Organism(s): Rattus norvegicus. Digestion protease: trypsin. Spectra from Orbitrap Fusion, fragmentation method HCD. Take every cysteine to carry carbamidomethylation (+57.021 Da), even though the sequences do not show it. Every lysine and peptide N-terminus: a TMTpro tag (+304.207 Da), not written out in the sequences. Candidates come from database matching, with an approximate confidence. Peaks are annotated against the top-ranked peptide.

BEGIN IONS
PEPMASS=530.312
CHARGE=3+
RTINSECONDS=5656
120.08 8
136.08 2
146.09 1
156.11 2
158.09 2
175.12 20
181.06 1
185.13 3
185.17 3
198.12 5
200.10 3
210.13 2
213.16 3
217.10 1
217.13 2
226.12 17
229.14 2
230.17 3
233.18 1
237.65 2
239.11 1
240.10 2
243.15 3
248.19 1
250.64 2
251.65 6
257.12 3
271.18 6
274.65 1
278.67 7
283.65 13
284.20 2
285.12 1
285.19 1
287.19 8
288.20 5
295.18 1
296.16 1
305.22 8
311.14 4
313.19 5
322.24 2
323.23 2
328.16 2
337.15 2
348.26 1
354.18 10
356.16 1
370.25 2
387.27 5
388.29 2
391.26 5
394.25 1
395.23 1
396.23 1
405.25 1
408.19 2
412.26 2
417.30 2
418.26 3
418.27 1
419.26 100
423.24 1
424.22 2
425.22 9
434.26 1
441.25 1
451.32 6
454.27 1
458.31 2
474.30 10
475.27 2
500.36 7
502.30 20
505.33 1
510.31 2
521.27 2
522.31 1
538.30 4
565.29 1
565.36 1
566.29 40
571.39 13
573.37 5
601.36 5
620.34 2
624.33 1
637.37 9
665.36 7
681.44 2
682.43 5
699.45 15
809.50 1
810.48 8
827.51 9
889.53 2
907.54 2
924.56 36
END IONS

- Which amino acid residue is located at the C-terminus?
  Arginine, R.

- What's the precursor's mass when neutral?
  The m/z less the proton mass (1.00728), all multiplied by 3, is 1587.914 Da.

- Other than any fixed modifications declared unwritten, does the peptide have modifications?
  Yes, the following: oxidation on M2.

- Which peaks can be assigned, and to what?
  - 175.12: y1
- 288.20: y2
- 387.27: y3
- 500.36: y4
- 571.39: y5
- 699.45: y6
- 827.51: y7
- 924.56: y8
- 419.26: b1
- 566.29: b2
- 665.36: b3
- 158.09: y1-NH3
- 271.18: y2-NH3
- 370.25: y3-NH3
- 682.43: y6-NH3
- 810.48: y7-NH3
- 907.54: y8-NH3
- 454.27: y8-NH3²⁺
- 502.30: b2-CH4SO
- 601.36: b3-CH4SO
- 391.26: a1
- 538.30: a2
- 637.37: a3
- 185.13: int(AL)
- 185.17: int(LV-CO)
- 198.12: int(PQ-CO)
- 200.10: int(QA)
- 213.16: int(LV)
- 226.12: int(PQ)
- 257.12: int(QQ)
- 284.20: int(ALV)
- 313.19: int(QAL)
- 328.16: int(QQA)
- 354.18: int(PQQ)
- 412.26: int(QALV)
- 425.22: int(PQQA)
- 441.25: int(QQAL)
- 305.22: whole tag

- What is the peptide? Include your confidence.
  NM(ox)VPQQALVIR 0.99

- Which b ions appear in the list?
  b1, b2 and b3.